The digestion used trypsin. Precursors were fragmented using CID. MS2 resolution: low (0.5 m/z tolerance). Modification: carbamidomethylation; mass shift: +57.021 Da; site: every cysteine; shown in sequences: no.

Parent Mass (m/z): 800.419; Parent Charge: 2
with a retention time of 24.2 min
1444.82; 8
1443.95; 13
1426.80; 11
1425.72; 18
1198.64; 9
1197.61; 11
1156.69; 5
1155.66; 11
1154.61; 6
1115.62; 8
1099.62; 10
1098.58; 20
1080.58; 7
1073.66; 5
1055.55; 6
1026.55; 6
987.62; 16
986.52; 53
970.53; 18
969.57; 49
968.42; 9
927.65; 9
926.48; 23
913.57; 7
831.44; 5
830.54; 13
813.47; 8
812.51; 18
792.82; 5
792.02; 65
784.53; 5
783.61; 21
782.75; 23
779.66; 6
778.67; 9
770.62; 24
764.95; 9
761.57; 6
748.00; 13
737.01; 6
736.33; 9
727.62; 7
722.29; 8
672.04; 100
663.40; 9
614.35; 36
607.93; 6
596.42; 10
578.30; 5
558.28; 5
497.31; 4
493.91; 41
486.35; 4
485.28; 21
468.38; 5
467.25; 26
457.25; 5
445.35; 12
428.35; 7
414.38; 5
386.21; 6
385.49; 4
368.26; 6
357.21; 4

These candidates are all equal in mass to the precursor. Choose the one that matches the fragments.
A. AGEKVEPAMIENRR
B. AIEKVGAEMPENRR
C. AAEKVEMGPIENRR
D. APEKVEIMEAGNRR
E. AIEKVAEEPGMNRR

Pick A, AGEKVEPAMIENRR. Matching b and y ions: 19 for A, 6 for B, 10 for C, 6 for D and 5 for E.

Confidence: 0.99
Marked peaks: {"b4-H2O": 368.26, "b4": 386.21, "y3-NH3": 428.35, "y3": 445.35, "b5-H2O": 467.25, "b5": 485.28, "b5 iso1": 486.35, "y8²⁺": 493.91, "y9²⁺": 558.28, "b11²⁺": 578.30, "b6-H2O": 596.42, "y10²⁺": 607.93, "b6": 614.35, "y11²⁺": 672.04, "y12²⁺": 736.33, "y13²⁺": 764.95, "b9": 913.57, "y8-NH3": 969.57, "y8-NH3 iso1": 970.53, "y8": 986.52, "y8 iso1": 987.62, "b10": 1026.55, "y9-NH3": 1098.58, "y9-NH3 iso1": 1099.62, "y9": 1115.62, "b11": 1155.66, "b11 iso1": 1156.69, "y10-NH3": 1197.61, "y10-NH3 iso1": 1198.64, "b13": 1425.72, "b13 iso1": 1426.80}